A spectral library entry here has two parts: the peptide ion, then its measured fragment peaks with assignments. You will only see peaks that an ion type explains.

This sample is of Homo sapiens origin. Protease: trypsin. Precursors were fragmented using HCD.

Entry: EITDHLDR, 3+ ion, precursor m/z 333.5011
110.071 25 imm(H)
175.119 31 y1
189.087 4 int(TD-CO)
215.138 15 a2
217.082 4 int(TD)
225.098 3 int(DH-CO)
253.092 7 int(DH)
270.648 100 y4++
290.146 15 y2
319.155 4 y5-H2O++
328.161 33 y5++
336.129 7 int(TDH-H2O)
354.140 6 int(TDH)
369.680 24 y6-H2O++
378.685 62 y6++
403.230 54 y3
540.288 33 y4
655.321 7 y5
Assignment confidence: 0.99

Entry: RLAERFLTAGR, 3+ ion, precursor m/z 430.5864
102.055 24 imm(E)
112.087 40 imm(R-NH3)
120.081 100 imm(F)
157.108 16 y1-H2O
158.092 31 y1-NH3
175.118 89 y1
215.113 23 y2-NH3
286.150 9 y3-NH3
303.178 28 y3
313.690 41 b5++
404.224 93 y4
410.742 30 y7++
424.910 97 parent-NH3+++
470.269 33 b4
494.289 24 b8++
510.782 36 y9++
517.307 31 y5
558.318 17 b10++
558.812 24 y10-NH3++
567.324 85 y10++
609.346 37 b5-NH3
664.374 34 y6
756.409 21 b6-NH3
Assignment confidence: 0.99